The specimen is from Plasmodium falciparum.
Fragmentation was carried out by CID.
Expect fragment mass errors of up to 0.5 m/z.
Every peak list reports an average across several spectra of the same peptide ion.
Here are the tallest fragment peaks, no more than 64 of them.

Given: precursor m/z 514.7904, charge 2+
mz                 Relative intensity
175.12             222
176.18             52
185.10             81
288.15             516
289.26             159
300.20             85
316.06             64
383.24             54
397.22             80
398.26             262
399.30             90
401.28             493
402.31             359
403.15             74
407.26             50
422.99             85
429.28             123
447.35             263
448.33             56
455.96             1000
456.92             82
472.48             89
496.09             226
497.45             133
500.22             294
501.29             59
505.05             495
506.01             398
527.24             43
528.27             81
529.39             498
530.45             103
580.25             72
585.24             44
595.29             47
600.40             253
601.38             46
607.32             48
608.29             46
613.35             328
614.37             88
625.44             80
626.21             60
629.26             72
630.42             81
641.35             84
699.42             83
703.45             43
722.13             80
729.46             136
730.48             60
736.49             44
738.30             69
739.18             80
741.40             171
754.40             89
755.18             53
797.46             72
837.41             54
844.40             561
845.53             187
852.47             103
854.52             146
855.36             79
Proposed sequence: ALDEAIQLR [almost certain, 99%]
Chemical formula: C44H77N13O15
Monoisotopic mass: 1027.5662 Da
Cleavages seen: 7 of 8
Residues whose order the peaks leave open: A1-L2
Assigned peaks:
844.40: y7
288.15: y2
529.39: y4
613.35: b6
500.22: b5
398.26: y3-H2O
600.40: y5
175.12: y1
845.53: y7 13C
741.40: b7
854.52: b8
729.46: y6
429.28: b4
530.45: y4 13C
614.37: b6 13C
300.20: b3
422.99: y7++
185.10: b2
855.36: b8 13C
730.48: y6 13C
501.29: b5 13C
837.41: b8-NH3
595.29: b6-H2O
601.38: y5 13C